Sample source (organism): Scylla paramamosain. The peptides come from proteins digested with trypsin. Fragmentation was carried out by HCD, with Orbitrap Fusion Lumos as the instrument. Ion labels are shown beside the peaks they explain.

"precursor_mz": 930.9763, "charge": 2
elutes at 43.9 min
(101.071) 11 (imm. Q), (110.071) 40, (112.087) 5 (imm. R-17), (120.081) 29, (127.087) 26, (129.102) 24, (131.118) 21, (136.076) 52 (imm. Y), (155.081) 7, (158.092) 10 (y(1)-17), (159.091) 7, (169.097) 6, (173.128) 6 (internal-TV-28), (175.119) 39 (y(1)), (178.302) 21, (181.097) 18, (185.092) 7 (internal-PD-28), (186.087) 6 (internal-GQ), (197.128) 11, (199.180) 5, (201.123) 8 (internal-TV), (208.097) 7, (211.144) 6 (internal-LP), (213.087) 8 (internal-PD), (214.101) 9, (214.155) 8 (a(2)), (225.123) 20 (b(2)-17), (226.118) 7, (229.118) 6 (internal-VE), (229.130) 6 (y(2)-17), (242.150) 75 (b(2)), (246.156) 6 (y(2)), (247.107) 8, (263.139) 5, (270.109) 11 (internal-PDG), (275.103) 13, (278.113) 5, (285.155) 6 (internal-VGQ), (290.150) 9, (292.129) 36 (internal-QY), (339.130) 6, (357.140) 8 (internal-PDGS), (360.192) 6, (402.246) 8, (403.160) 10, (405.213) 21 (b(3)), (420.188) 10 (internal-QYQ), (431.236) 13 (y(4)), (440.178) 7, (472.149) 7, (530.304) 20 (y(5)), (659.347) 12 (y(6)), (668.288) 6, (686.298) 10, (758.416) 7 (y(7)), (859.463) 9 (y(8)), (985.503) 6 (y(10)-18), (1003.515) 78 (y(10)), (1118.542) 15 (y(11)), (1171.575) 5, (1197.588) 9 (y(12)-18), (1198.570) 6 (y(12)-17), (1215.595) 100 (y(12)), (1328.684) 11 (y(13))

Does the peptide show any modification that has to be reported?
No.

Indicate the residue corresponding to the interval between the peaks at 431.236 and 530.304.
With a residue mass of 99.068, valine (V) matches the gap of 99.068.

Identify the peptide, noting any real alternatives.
LQYQLPDGSTVEVGQAR (0.99)